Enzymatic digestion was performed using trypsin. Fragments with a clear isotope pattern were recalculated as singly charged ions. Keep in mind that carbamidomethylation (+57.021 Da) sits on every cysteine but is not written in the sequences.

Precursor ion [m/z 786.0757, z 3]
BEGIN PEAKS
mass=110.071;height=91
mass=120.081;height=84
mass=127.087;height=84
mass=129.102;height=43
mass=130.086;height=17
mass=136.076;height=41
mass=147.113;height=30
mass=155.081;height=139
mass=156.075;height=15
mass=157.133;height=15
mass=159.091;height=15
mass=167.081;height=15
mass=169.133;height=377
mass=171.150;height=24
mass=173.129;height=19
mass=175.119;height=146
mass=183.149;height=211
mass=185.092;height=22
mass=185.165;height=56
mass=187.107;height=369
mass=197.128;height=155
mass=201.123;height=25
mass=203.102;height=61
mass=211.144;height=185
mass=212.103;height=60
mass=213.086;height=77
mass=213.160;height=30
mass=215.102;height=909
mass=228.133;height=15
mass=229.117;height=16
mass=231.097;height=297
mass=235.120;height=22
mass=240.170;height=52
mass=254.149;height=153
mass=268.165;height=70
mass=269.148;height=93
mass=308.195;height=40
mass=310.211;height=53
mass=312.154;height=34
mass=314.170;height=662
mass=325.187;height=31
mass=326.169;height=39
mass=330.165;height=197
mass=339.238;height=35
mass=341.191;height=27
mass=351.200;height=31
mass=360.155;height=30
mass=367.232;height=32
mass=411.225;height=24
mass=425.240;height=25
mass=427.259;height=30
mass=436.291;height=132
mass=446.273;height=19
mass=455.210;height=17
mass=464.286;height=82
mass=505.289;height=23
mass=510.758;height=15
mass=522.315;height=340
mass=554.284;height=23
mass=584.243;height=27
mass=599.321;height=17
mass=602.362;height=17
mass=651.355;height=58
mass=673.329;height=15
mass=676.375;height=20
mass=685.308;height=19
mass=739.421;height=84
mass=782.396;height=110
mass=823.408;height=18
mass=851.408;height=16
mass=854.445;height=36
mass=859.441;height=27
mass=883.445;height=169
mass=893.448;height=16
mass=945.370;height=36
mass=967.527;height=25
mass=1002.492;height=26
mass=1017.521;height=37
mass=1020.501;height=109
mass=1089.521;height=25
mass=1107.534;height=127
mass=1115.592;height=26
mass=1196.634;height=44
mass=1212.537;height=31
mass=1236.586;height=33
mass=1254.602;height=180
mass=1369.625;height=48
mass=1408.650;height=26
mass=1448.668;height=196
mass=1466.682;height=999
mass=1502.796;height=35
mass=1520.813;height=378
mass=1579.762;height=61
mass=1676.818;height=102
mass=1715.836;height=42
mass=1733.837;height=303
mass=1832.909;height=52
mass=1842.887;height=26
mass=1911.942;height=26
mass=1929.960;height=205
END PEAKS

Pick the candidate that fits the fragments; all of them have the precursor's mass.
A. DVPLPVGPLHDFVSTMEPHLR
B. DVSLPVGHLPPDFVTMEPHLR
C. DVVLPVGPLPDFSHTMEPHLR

C.

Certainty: 0.99
What each peak is:
y1: 175.12
y4: 522.32
y5: 651.36
y6: 782.40
y7: 883.45
y8: 1020.50
y8^2+: 510.76
y9: 1107.53
y10: 1254.60
y11: 1369.63
y12: 1466.68
y13: 1579.76
y14: 1676.82
y15: 1733.84
y16: 1832.91
y17: 1929.96
b2: 215.10
b3: 314.17
b4: 427.26
y4-NH3: 505.29
y8-H2O: 1002.49
y9-H2O: 1089.52
y10-H2O: 1236.59
y12-H2O: 1448.67
y15-H2O: 1715.84
y17-H2O: 1911.94
a2: 187.11
int. GP-CO: 127.09
int. GP: 155.08
int. PV-CO: 169.13
int. LP-CO: 183.15
int. PD-CO: 185.09
int. VL-CO: 185.17
int. PV: 197.13
int. LP: 211.14
int. PD: 213.09
int. VL: 213.16
int. PH: 235.12
int. PVG: 254.15
int. GPL: 268.17
int. PLP: 308.20
int. VLP: 310.21
int. LPD: 326.17
int. PVGP: 351.20
int. PDF: 360.16
int. LPVG: 367.23
int. PVGPL: 464.29
int. PDFSH: 584.24
imm H: 110.07
imm F: 120.08